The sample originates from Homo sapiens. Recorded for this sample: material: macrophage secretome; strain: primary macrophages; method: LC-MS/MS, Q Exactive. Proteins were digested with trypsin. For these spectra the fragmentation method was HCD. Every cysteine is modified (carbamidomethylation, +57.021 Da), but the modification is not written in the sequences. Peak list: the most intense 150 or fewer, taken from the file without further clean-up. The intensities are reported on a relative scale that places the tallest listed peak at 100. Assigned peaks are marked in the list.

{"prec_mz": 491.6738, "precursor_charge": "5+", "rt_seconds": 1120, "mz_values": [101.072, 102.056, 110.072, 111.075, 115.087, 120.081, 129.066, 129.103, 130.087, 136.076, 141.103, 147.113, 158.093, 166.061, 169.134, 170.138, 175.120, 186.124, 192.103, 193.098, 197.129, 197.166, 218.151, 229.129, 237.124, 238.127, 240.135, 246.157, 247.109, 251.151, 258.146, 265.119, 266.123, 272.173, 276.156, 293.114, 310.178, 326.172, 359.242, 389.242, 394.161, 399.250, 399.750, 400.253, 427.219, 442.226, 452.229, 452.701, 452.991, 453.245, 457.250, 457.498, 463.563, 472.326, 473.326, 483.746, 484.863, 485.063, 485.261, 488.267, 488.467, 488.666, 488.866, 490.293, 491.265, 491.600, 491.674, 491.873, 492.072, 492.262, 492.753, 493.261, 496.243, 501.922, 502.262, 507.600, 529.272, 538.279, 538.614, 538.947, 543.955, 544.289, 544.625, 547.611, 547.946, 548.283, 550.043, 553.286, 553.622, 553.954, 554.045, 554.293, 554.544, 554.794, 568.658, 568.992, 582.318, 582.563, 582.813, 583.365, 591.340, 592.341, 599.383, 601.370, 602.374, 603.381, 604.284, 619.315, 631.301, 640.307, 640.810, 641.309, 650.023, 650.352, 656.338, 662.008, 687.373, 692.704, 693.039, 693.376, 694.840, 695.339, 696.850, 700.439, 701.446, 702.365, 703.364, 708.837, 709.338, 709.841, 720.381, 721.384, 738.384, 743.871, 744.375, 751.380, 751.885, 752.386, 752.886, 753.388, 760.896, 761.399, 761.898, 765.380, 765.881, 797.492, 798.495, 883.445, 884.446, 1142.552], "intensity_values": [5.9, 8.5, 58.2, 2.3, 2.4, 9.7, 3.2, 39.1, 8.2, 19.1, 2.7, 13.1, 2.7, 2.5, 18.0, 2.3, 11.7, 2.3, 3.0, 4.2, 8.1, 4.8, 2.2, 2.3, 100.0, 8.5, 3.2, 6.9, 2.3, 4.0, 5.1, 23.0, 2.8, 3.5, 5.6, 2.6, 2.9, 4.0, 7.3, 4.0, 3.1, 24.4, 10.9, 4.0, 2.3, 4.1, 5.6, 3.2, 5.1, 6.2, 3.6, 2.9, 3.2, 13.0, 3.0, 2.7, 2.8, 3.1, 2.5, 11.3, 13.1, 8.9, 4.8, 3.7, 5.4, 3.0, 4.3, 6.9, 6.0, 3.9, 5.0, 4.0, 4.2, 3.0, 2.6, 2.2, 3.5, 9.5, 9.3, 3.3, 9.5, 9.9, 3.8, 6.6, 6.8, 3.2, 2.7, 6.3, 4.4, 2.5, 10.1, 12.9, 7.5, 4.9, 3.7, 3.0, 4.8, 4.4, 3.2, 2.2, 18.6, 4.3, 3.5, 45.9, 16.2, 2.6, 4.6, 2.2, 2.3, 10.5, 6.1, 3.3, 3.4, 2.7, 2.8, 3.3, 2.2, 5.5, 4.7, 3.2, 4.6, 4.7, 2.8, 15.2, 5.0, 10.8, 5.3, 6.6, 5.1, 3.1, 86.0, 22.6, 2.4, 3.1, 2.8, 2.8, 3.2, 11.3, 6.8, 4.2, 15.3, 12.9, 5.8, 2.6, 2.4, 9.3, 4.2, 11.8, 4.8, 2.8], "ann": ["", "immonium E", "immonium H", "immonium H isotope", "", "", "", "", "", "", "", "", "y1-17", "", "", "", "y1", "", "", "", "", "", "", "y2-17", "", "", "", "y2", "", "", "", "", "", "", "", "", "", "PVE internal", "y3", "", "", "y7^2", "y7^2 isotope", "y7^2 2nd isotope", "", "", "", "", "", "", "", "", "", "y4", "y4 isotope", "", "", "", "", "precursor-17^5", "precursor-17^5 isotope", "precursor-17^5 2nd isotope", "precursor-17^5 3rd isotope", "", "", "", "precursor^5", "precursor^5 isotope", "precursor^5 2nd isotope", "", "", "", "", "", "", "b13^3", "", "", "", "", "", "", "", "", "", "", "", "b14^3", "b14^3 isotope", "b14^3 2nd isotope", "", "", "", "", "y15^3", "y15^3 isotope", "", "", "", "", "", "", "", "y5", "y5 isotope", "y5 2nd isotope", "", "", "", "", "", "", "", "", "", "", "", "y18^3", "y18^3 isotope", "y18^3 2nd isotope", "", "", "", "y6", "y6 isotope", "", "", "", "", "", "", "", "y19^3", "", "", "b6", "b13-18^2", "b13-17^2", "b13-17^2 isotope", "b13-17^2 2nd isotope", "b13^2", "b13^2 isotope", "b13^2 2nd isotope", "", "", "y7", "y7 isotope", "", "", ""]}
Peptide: KIHENEKRLEAGDHPVELLAR
Assignment confidence: firm, 99%
Chemical formula: C106H176N34O33 | Calculated mass: 2453.3139 Da | Mass error: +7.6 ppm | Matched intensity: 35% | Protein: SPARC (SPARC, P09486) | Protein positions: 198-218 | Species: Homo sapiens | Observed mass: 2453.333 Da